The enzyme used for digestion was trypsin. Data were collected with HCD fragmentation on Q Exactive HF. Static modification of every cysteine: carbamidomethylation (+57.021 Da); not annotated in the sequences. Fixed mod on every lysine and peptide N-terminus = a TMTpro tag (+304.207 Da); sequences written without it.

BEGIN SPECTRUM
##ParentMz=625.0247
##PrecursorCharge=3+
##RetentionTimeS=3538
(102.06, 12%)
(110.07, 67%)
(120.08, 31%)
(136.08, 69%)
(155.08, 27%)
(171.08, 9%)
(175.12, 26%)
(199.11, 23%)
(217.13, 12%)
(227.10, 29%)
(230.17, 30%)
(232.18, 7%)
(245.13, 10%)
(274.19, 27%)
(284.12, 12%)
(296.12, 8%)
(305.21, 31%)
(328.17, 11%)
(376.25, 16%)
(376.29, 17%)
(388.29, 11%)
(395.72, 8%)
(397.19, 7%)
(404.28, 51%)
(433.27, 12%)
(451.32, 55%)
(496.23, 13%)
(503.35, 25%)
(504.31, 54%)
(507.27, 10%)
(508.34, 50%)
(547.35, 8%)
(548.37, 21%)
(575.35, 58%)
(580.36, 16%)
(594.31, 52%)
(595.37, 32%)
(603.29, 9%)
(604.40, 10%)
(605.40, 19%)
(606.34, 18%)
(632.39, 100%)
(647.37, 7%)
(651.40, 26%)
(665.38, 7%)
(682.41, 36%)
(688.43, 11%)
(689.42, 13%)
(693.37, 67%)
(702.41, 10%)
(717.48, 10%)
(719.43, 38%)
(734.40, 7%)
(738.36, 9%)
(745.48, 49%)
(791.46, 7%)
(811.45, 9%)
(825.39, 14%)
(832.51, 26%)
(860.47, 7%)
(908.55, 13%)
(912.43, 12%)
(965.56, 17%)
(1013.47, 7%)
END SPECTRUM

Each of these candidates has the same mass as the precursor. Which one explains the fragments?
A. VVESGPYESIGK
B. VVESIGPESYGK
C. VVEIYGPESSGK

It's C: VVEIYGPESSGK.

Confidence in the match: 99%
Assigned peaks: 102.06 immonium E; 136.08 immonium Y; 284.12 int(GPE); 305.21 whole tag; 376.29 a1; 404.28 b1; 451.32 y1; 503.35 b2; 508.34 y2; 595.37 y3; 604.40 a3; 632.39 b3; 665.38 y4-NH3; 682.41 y4; 717.48 a4; 745.48 b4; 811.45 y5; 908.55 b5; 965.56 b6